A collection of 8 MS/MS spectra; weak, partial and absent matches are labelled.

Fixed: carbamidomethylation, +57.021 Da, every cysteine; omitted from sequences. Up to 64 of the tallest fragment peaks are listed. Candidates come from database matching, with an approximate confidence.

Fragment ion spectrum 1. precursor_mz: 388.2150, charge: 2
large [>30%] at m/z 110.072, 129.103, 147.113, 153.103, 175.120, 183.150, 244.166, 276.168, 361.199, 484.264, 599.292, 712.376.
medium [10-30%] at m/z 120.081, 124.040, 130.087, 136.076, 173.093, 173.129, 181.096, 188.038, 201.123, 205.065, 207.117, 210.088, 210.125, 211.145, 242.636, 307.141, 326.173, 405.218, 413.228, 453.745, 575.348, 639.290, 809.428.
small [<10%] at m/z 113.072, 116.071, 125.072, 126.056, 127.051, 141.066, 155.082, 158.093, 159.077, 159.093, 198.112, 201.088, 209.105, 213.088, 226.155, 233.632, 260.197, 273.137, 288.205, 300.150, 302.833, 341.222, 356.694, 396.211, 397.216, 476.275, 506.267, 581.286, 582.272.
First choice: AEVSELK
Reliability: probable, 90%
Modified residues: none
Molecular formula: C33H58N8O13
Error: +4.0 ppm
Cleavages seen: 4 of 6
Fragment ions:
ion	m/z
y1-18	129.103
y1-17	130.087
y1	147.113
a2	173.093
b2	201.088
y2	260.197
b3	300.150
y4	476.275
y5	575.348

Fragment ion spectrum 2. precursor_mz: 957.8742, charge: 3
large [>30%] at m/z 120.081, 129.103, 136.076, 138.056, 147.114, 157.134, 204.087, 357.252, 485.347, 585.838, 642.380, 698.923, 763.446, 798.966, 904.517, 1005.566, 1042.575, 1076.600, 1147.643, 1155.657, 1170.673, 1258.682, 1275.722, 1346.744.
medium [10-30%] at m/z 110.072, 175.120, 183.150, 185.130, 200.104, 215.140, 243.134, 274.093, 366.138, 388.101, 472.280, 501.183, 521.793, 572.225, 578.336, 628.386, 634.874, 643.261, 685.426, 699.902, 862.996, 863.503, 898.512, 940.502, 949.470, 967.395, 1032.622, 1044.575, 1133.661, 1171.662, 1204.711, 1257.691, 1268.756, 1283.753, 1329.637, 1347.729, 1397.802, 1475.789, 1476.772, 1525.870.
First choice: KGIIRPGTAFELLEAQAATGYVIDPIK
Reliability: probable, 90%
Modified residues: none
Molecular formula: C132H215N33O38
Error: +3.5 ppm
Cleavages seen: 12 of 26
Fragment ions:
ion	m/z
imm F	120.081
y1-18	129.103
imm Y	136.076
y1	147.114
internal-AQ	200.104
internal-EL-28	215.140
internal-EL	243.134
y3	357.252
y4	472.280
b11^2	585.838
b12^2	642.380
b13^2	698.923
b14^2	763.446
b15^2	798.966
b16^2	862.996
b16^2 M+1	863.503
b17^2	898.512
y8	904.517
y9	1005.566
y10	1076.600
y11	1147.643
b11	1170.673
y12-18	1257.691
y12-17	1258.682
b12	1283.753
y13	1346.744
y14	1475.789
b14	1525.870

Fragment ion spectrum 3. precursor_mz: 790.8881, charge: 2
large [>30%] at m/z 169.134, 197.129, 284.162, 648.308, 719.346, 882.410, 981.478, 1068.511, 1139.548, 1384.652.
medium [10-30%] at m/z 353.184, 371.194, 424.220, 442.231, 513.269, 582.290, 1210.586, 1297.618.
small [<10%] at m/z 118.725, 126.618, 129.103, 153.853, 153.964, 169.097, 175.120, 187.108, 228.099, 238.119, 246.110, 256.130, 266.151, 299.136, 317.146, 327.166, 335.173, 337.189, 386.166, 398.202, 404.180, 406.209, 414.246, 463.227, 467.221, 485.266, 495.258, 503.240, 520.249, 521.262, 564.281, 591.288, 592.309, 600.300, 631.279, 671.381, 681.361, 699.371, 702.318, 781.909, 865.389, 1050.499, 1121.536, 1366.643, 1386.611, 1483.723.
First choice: not identified

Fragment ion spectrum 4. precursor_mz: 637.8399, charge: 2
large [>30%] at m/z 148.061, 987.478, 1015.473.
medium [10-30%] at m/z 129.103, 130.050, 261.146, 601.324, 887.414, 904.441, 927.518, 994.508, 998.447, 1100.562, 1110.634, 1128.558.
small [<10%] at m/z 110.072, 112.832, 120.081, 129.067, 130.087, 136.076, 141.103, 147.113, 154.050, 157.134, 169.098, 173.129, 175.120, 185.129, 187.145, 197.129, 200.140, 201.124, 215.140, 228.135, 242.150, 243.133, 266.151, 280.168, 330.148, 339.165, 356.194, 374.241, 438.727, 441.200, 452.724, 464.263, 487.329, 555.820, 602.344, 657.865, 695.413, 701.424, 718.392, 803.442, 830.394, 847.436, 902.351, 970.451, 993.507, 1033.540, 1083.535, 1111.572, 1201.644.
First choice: ISM[Oxidation]PEVDLNLK
Reliability: probable, 85%
Modified residues: oxidation on M3
Molecular formula: C55H95N13O19S
Error: +5.1 ppm
Cleavages seen: 8 of 10
Fragment ions:
ion	m/z
y1-18	129.103
y1-17	130.087
y1	147.113
a2	173.129
b2	201.124
b3-18	330.148
y3	374.241
internal-PEVD	441.200
y8^2	464.263
y4	487.329
y5	602.344
y6	701.424
y8	927.518
a9	987.478
b9-17	998.447
b9	1015.473
a10	1100.562
b10	1128.558

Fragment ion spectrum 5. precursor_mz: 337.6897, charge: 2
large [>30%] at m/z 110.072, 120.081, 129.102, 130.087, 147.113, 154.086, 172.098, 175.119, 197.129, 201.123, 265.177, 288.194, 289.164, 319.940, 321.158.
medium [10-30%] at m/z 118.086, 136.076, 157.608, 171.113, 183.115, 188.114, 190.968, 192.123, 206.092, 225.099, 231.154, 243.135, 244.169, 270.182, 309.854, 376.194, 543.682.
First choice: none found

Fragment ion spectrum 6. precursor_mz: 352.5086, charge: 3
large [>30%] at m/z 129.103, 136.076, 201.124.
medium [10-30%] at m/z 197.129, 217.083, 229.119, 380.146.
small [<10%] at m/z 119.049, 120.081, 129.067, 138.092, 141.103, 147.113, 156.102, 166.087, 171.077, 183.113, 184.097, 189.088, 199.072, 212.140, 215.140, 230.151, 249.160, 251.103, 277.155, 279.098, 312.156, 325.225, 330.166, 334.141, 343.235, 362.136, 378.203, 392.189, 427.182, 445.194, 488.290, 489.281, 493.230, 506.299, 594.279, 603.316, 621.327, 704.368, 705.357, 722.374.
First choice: no peptide assigned

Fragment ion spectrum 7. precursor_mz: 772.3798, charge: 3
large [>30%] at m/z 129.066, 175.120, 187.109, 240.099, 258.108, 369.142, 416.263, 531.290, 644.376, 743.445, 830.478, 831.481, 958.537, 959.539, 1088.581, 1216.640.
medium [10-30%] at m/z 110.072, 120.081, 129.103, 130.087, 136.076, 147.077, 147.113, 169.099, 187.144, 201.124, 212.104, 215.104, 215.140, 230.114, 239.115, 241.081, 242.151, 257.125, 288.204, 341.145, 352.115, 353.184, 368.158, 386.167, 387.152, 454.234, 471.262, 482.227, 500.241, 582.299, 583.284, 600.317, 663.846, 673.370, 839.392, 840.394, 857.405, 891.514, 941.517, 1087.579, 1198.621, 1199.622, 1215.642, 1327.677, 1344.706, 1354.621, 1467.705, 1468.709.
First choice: no confident match

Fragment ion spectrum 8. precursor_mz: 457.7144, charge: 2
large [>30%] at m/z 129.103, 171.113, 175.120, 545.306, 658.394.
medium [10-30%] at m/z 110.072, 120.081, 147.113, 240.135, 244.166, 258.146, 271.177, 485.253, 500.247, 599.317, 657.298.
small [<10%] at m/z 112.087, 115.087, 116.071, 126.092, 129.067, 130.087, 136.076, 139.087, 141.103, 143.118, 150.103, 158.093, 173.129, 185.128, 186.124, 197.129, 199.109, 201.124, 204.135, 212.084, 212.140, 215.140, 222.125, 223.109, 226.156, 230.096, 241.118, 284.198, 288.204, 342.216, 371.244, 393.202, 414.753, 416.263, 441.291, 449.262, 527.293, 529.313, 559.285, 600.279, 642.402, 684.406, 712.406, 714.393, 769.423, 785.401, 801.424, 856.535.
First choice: unassigned

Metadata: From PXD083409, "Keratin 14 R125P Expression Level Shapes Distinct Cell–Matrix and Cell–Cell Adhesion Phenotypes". The sample comes from Homo sapiens. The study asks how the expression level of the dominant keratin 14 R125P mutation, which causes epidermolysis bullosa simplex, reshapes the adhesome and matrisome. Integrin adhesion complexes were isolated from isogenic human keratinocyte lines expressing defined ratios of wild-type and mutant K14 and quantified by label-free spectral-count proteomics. Cells grown 72 h, crosslinked with DTBP, lysed in RIPA, cell bodies washed off, adhesion complexes scraped, acetone-precipitated, in-gel trypsin digested; nanoLC-MS/MS (UltiMate 3000, Q Exactive HF, 60 min gradient), Mascot/Scaffold spectral counting. Sample conditions: material: integrin adhesion complexes from keratinocytes; time: 72 h culture; extract: DTBP-crosslinked integrin adhesion complex isolation, in-gel trypsin digestion. Enzyme: trypsin. Run on Q Exactive HF.